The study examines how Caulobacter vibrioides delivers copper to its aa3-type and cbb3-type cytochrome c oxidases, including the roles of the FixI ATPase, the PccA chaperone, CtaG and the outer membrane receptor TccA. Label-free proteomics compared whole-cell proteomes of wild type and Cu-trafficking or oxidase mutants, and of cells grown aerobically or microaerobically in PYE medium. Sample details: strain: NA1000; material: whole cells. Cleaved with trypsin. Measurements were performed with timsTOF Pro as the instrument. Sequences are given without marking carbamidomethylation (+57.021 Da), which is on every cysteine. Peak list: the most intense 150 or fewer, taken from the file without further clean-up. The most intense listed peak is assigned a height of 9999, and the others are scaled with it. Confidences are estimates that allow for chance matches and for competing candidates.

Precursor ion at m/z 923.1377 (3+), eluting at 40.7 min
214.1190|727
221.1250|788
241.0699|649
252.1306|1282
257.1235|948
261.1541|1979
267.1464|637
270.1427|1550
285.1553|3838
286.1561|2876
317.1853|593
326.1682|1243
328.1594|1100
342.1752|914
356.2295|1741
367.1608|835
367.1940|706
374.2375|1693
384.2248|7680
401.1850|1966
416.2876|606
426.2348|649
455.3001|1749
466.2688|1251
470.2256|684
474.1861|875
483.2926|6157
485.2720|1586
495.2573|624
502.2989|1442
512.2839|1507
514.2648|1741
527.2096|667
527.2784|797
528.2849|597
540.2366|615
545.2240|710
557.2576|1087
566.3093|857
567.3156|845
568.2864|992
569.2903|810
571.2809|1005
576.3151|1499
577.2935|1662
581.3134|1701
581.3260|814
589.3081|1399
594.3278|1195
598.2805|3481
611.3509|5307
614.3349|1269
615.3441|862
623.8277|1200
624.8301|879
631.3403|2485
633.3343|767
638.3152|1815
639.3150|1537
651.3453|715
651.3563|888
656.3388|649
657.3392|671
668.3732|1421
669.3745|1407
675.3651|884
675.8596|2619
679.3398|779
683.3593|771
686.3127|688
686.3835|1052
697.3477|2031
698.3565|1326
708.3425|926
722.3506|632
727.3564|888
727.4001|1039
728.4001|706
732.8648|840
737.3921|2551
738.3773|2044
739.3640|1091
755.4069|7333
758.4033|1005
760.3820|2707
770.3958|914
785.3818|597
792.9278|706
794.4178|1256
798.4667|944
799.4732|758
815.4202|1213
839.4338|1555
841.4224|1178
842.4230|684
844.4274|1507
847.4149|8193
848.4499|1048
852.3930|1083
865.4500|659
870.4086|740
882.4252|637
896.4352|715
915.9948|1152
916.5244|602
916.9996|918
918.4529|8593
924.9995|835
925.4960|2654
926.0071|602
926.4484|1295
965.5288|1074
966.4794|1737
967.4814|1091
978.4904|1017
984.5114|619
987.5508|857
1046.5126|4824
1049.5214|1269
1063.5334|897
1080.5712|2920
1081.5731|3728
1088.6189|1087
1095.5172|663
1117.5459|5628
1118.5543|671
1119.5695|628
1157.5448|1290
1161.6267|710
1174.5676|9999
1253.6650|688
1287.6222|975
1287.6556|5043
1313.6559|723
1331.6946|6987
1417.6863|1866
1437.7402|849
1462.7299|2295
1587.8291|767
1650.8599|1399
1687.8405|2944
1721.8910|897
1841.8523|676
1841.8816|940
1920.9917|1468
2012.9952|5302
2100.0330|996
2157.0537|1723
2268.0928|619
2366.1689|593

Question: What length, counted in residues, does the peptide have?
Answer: Its length is 27 residues.

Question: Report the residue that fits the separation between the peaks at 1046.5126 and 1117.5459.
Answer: Spacing 71.0333 -> alanine (A), residue mass 71.0371.

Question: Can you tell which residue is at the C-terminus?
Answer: K (lysine).

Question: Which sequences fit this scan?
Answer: VNAVVQGSPLDPATMIGAQASEEQLNK
Reliability: confident
Competing matches: none

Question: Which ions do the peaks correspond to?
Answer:
ion	m/z
y(2)	261.1541
y(3)	374.2375
y(4)	502.2989
y(5)	631.3403
y(6)	760.3820
y(7)	847.4149
y(8)	918.4529
y(9)	1046.5126
y(10)	1117.5459
y(11)	1174.5676
y(12)	1287.6556
y(16)	1687.8405
y(16)^2	844.4274
y(19)	2012.9952
y(20)	2100.0330
y(21)	2157.0537
b(2)	214.1190
b(3)	285.1553
b(4)	384.2248
b(5)	483.2926
b(6)	611.3509
b(7)	668.3732
b(8)	755.4069
b(11)	1080.5712
b(17)	1650.8599
b(18)	1721.8910
b(20)	1920.9917
y(3)-H2O	356.2295
y(4)-NH3	485.2720
y(11)-NH3	1157.5448
y(22)-NH3	2268.0928
y(23)-H2O	2366.1689
b(3)-H2O	267.1464
b(4)-NH3	367.1940
b(5)-NH3	466.2688
b(6)-NH3	594.3278
b(7)-NH3	651.3453
b(8)-H2O	737.3921
b(8)-NH3	738.3773
b(11)-NH3	1063.5334
b(14)-H2O	1331.6946
b(15)-H2O	1462.7299
a(5)	455.3001
internal GAQ	257.1235
internal PAT	270.1427
internal GAQA	328.1594
internal PATM	401.1850
internal SEEQ	474.1861
b(11) 13C	1081.5731
y(10) 13C	1118.5543

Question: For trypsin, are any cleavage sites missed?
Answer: None.

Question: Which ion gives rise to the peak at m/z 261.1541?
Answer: The ion observed at m/z 261.1541 is y(2). It represents the last 2 residues (NK), charge 1+.

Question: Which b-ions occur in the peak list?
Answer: b2, b3, b4, b5, b6, b7, b8, b11, b17, b18 and b20.